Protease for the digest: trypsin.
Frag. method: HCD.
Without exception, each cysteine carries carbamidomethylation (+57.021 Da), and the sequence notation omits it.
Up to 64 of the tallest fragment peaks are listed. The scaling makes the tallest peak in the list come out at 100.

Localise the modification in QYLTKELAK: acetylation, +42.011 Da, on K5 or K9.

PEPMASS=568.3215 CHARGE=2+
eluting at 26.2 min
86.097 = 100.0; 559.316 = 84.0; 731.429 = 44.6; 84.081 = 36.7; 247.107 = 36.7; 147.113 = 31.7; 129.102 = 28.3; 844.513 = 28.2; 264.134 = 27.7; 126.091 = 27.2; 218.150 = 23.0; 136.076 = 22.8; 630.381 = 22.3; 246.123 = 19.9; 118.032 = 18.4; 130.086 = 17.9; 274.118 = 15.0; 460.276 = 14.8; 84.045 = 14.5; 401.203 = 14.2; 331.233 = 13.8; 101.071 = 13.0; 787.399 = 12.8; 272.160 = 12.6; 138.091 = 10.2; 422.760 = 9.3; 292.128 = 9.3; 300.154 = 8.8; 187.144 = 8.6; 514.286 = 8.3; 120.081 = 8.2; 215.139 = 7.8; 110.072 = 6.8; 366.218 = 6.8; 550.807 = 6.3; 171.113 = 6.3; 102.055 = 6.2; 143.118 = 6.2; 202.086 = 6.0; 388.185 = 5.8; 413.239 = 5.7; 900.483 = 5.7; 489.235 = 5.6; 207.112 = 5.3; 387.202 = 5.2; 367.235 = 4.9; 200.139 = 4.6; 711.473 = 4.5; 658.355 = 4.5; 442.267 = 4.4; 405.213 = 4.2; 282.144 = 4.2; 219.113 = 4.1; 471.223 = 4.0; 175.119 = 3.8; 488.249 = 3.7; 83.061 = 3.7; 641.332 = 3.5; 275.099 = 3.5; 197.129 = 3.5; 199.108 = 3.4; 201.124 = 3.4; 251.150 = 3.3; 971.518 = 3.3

Evidence: y1 at 147.113, y2 at 218.150 and y4 at 460.276. Fits K5. Does not fit K9. K5 is the modified position, so the peptide reads QYLTK(+42.01)ELAK.

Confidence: 90%
Fragment ions: imm(L/I) (86.10); p-18^2 (559.32); y6 (731.43); imm(K-17) (84.08); y1 (147.11); y1-18 (129.10); y7 (844.51); a2 (264.13); imm(K(ac)-17) (126.09); y2 (218.15); imm(Y) (136.08); y5 (630.38); y1-17 (130.09); b2-18 (274.12); y4 (460.28); imm(E-18) (84.05); int TK(+42.01)E (401.20); y3 (331.23); a1 (101.07); b6-18 (787.40); int TK(+42.01) (272.16); y7^2 (422.76); b2 (292.13); int K(+42.01)E (300.15); int LT-28 (187.14); int LTK(+42.01)E (514.29); int LT (215.14); y6^2 (366.22); imm(E) (102.06); imm(K(ac)) (143.12); b3-17 (388.19); int K(+42.01)EL (413.24); b7-18 (900.48); b4-17 (489.24); b3-18 (387.20); y2-18 (200.14); b5-18 (658.36); y4-18 (442.27); b3 (405.21); int K(+42.01)E-18 (282.14); b4-18 (488.25); b2-17 (275.10); int LT-18 (197.13); y2-17 (201.12); b8-18 (971.52)